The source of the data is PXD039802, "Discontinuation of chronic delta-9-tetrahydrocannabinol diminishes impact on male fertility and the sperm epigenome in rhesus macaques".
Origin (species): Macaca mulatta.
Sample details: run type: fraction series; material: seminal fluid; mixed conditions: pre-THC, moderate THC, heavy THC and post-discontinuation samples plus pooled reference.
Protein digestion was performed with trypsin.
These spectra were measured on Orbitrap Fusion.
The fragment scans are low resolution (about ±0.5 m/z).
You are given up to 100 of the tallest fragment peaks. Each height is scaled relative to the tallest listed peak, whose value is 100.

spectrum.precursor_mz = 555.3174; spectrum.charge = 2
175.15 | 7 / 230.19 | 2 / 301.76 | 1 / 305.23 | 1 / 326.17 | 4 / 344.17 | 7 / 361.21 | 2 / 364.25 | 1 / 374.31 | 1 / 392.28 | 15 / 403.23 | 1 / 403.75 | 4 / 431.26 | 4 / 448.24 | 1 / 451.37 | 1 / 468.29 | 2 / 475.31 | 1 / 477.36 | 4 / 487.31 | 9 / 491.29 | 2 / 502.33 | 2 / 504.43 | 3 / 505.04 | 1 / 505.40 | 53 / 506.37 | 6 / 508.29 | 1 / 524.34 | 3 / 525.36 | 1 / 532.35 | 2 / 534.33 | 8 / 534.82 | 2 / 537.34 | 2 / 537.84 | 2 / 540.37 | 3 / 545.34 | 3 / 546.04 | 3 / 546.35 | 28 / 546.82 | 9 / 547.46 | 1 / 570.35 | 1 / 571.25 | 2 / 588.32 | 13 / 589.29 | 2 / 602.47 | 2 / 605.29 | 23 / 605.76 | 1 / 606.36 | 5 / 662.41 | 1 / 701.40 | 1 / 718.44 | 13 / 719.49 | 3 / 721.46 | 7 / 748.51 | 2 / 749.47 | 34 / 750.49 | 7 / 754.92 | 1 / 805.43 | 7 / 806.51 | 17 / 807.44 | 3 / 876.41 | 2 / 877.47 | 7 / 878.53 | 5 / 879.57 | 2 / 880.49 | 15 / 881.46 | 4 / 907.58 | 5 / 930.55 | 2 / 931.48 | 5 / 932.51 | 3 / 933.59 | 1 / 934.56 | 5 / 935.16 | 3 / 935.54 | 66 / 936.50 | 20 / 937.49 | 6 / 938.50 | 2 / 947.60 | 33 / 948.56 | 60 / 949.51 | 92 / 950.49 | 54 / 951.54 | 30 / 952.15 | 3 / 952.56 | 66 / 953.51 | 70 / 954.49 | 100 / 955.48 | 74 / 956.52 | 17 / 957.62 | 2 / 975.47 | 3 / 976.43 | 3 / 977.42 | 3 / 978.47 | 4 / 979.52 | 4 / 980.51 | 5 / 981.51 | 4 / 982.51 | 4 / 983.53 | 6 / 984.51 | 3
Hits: {"[TMTpro]-SLPFGER": "99%"}
Calculated mass: 1108.6201 Da
Mass error: +0.1 ppm
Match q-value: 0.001
From protein: Dipeptidyl peptidase 2 (DPP7, A0A5F7ZIN4)
Location: 113-119
Species: Macaca mulatta
Annotation: {"y1": 175.15, "y3-NH3": 344.17, "b1": 392.28, "a2": 477.36, "b2-H2O": 487.31, "b2": 505.40, "b2 isotope": 506.37, "p-H2O 2+": 546.35, "y5-NH3": 588.32, "y5-NH3 isotope": 589.29, "y5": 605.29, "y6": 718.44, "y6 isotope": 719.49, "a4": 721.46, "b4": 749.47, "b4 isotope": 750.49, "b5": 806.51, "b5 isotope": 807.44, "a6": 907.58, "b6": 935.54, "b6 isotope": 936.50}